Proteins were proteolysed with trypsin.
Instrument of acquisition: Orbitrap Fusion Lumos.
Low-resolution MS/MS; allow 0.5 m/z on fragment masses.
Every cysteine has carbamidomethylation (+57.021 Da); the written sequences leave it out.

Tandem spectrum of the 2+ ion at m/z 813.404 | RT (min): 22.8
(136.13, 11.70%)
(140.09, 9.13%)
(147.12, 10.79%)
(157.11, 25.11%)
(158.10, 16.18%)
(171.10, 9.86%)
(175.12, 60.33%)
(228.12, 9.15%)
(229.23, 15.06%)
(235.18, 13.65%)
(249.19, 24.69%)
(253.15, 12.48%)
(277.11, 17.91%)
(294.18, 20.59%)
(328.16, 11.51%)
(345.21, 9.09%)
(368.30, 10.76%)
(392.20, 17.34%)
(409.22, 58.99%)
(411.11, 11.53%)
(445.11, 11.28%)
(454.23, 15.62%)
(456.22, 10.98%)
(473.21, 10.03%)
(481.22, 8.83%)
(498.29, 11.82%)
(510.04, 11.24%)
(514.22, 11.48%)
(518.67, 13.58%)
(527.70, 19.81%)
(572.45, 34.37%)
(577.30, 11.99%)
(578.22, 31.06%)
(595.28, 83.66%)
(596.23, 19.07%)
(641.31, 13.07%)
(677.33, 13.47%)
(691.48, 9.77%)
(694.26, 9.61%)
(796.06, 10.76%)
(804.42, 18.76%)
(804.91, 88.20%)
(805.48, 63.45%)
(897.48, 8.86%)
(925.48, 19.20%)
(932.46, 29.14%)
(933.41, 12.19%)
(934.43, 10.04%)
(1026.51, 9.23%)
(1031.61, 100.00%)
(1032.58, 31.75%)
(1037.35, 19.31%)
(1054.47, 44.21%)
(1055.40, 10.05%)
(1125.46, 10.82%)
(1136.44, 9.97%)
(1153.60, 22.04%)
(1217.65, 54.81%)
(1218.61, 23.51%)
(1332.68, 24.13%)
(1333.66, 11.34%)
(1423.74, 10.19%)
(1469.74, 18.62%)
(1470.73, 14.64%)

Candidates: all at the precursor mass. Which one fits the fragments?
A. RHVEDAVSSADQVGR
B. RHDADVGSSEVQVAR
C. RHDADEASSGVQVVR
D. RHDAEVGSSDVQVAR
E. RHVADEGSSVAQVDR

RHDADVGSSEVQVAR (B). Ion types: b and y; matched: 4 for A, 19 for B, 10 for C, 14 for D and 4 for E.

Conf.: near certain
Labelled peaks:
ion	m/z
y1	175.12
y3	345.21
y4	473.21
y5	572.45
y9	932.46
y10	1031.61
y12	1217.65
y13	1332.68
y14	1469.74
b2	294.18
b3	409.22
b5	595.28
b6	694.26
b9	925.48
b10	1054.47
b11	1153.60
b12 2+	641.31
y1-H2O	157.11
y2-H2O	228.12
y2-NH3	229.23
y3-NH3	328.16
y4-NH3	456.22
b2-NH3	277.11
b3-NH3	392.20
b5-H2O	577.30
b5-NH3	578.22
b6-NH3	677.33
b11-NH3	1136.44
a9	897.48
a10	1026.51
a14	1423.74
precursor-H2O 2+	804.42
b5 M+1	596.23
y9 M+1	933.41
y10 M+1	1032.58
b10 M+1	1055.40
y12 M+1	1218.61
y13 M+1	1333.66
y14 M+1	1470.73